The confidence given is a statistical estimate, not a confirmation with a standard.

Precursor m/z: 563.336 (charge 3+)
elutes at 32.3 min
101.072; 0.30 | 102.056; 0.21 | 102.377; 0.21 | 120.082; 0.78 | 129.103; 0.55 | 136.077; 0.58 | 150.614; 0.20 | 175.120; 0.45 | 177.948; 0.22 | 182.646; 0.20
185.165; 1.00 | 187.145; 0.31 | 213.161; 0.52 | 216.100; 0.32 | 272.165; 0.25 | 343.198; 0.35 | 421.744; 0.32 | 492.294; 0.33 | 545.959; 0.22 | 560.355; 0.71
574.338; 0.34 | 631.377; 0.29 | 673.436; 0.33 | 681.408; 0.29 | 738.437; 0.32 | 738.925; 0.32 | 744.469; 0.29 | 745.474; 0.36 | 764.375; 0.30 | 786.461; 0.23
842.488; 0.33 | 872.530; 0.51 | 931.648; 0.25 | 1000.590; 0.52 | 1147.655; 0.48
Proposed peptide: VLNTLFQQAITVGKR
How sure: secure, 99%
Alternative assignments: nothing close
Mods: none | Chemical formula: C76H130N22O21 | Monoisotopic mass: 1686.9781 Da | Backbone bonds with an ion: 9 of 14 | Precursor neutral mass: 1686.986 Da
Peaks accounted for:
101.072 immonium Q
120.082 immonium F
175.120 y1
185.165 a2
213.161 b2
216.100 internal NT
272.165 y5-17(2+)
492.294 y9-17(2+)
560.355 y5
574.338 y10(2+)
673.436 y6
681.408 y12(2+)
744.469 y7
786.461 y14-17(2+)
872.530 y8
1000.590 y9
1147.655 y10

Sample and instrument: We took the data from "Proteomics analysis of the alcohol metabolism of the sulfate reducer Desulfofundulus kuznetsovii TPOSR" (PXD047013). The sample material stems from Desulfofundulus sp. TPOSR. Sample details: strain: TPOSR (DSM 110707); genome: GCF_011393055.1; material: cells; treatment: lactate (20 mM) as electron donor; time: mid-exponential phase. The protease here was trypsin. MS/MS on Orbitrap Exploris 480, fragmentation by HCD.